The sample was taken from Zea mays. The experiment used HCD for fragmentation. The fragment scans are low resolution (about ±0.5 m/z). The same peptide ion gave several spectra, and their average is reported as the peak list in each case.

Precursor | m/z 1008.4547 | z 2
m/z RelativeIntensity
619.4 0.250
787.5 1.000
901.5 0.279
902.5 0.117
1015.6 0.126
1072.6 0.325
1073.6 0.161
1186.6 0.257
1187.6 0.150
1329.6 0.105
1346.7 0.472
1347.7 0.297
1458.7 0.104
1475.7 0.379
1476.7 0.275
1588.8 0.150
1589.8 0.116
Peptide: AIN[+0.9840]GALEC[+57.0215]NGNNPAQMNAR, probability 0.85; else AINGALEC[+57.0215]N[+0.9840]GNNPAQMNAR, probability 0.10
These differ only in where the modification sits.
Formula: C79H130N28O30S2
Calculated monoisotopic mass: 2014.8949 Da
Intensity explained: 100%
Bonds covered: 9 of 18
From protein: Endochitinase A (CHIA, P29022)
Order not shown by the fragments: A1-A5, P13-A14, Q15-R19
What each peak is for the first candidate:
787.5	y7
1346.7	y12
1475.7	y13
1072.6	y10
1347.7	y12+i
901.5	y8
1476.7	y13+i
1186.6	y11
619.4	y5
1073.6	y10+i
1588.8	y14
1187.6	y11+i
1015.6	y9
902.5	y8+i
1589.8	y14+i
1329.6	y12-NH3
1458.7	y13-NH3